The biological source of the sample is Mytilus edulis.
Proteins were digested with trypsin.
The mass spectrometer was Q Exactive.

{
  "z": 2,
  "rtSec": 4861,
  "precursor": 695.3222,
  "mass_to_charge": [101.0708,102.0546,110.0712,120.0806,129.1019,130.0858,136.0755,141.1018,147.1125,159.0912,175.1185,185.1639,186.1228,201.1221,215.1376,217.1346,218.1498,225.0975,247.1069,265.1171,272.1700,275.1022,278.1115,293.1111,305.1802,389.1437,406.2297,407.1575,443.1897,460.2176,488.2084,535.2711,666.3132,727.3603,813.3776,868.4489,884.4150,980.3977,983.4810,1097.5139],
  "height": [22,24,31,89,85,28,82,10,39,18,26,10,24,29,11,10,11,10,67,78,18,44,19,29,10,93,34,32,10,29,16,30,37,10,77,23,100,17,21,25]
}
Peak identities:
  147.1125 y1+
  218.1498 y2+
  305.1802 y3+
  406.2297 y4+
  535.2711 y5+
  666.3132 y6+
  813.3776 y7+
  884.4150 y8+
  983.4810 y9+
  1097.5139 y10+
  293.1111 b2+
  407.1575 b3+
  129.1019 y1-H2O+
  130.0858 y1-NH3+
  201.1221 y2-NH3+
  275.1022 b2-H2O+
  389.1437 b3-H2O+
  488.2084 b4-H2O+
  102.0546 a1+
  265.1171 a2+
  278.1115 internal-YN
  120.0806 immonium F
  136.0755 immonium Y
Leading candidate: EYNVAFMETSAK (99%)
PTMs: none | Monoisotopic mass: 1388.6282 Da | Error: +1.2 ppm | Intensity explained: 75% | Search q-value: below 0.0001 | Observed mass: 1388.630 Da | Order taken from the database: E1-Y2